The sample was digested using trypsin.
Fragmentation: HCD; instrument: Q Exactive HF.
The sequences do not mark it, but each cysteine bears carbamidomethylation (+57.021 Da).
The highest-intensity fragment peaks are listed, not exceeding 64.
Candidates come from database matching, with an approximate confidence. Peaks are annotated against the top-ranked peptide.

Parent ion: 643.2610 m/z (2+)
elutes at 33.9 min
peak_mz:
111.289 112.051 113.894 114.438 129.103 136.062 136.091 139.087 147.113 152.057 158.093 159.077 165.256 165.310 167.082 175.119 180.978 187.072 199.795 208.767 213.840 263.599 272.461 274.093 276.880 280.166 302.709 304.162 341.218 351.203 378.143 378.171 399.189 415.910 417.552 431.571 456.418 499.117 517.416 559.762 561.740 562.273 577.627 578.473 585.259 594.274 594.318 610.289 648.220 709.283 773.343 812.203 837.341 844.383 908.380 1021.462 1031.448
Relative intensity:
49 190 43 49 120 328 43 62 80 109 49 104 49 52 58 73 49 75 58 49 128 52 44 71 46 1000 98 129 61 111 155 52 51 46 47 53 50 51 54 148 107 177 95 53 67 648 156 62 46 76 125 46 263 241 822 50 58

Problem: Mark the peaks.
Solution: y1-NH3 = 158.093; b2-H3PO4 = 167.082; y1 = 175.119; b3-H3PO4 = 280.166; y2 = 304.162; b4-H3PO4 = 351.203; b3 = 378.143; y9²⁺ = 559.762; p-H3PO4²⁺ = 594.274; y5 = 709.283; y6-CH4SO = 773.343; y6 = 837.341; y7-CH4SO = 844.383; y7 = 908.380; y8 = 1021.462

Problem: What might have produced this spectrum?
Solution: S(ph)PLAQM(ox)EEER (0.99)

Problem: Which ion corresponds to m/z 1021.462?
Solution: Ion y8 is the peak at m/z 1021.462: the last 8 residues (LAQMEEER), charge 1+.

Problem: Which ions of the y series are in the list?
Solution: y1, y2, y5, y6, y7, y8 and y9.